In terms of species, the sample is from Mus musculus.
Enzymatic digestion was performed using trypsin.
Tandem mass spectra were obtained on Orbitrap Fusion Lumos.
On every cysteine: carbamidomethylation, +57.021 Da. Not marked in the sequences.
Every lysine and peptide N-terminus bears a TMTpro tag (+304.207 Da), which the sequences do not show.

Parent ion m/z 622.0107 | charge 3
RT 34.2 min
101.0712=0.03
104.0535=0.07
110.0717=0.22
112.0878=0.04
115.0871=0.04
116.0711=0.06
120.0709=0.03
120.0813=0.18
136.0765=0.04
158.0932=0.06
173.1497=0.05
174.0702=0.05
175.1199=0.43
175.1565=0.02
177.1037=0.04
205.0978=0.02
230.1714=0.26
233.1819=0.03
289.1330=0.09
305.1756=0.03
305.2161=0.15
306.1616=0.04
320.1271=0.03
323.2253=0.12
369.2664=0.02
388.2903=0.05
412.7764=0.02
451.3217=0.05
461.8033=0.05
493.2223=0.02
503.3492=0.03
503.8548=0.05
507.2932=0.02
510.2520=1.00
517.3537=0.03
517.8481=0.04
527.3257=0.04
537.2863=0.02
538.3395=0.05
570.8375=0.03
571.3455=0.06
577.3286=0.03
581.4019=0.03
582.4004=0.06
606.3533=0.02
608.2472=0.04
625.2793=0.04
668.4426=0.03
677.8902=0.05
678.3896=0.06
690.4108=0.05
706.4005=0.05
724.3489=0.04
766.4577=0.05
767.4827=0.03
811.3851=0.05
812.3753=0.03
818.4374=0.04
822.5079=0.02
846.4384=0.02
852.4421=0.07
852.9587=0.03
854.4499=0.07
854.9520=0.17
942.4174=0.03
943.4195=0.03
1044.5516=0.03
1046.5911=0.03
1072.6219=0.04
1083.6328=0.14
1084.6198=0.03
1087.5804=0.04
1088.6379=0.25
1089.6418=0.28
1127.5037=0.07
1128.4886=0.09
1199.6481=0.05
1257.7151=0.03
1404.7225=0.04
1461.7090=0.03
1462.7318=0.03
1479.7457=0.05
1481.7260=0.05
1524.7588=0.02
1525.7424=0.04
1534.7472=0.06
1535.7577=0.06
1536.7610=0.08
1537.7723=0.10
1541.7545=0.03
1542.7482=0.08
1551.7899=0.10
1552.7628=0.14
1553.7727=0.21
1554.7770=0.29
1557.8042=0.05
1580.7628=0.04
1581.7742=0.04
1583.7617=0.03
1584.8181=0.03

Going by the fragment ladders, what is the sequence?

Precursor m/z 622.0107 at 3+ works out to 1863.010 Da neutral mass.

Start at 19.018 (water plus a proton) and follow the y series from the C-terminus:
y1 175.1199: +156.1021 = R
y2 306.1616: +131.0417 = M
y4 510.2520: +204.0904 = a mass that would fit F + G
y5 625.2793: +115.0273 = D
y6 724.3489: +99.0696 = V
y7 811.3851: +87.0362 = S
y8 942.4174: +131.0323 = M
y10 1127.5037: +185.0863 = a mass that would fit A + N, or G + Q
What is left from the last y ion to MH+: 736.51 = K(+304.21) with the terminal +304.21

Putting the steps together: K(185.0863 Da)MSVD(204.0904 Da)MR. This is not a full sequence.

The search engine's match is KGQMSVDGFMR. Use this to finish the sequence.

The gap of 185.0863 is GQ, calculated 185.080.
The gap of 204.0904 is GF, calculated 204.090.
Whole peptide: calculated 1862.999 Da, measured 1863.010.

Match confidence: 0.99
Peak assignments:
Q immonium: 101.0712
M immonium: 104.0535
R-NH3 immonium: 112.0878
F immonium: 120.0813
y1-NH3: 158.0932
y1: 175.1199
y2-NH3: 289.1330
cleaved tag: 305.2161
y2: 306.1616
int. DGF: 320.1271
b1^2+: 369.2664
b3^2+: 461.8033
y4-NH3: 493.2223
y4: 510.2520
b4^2+: 527.3257
b5^2+: 570.8375
y5-NH3: 608.2472
y5: 625.2793
b7^2+: 677.8902
b7^2+ isotope: 678.3896
b8^2+: 706.4005
y6: 724.3489
y7: 811.3851
y8: 942.4174
y8 isotope: 943.4195
y10: 1127.5037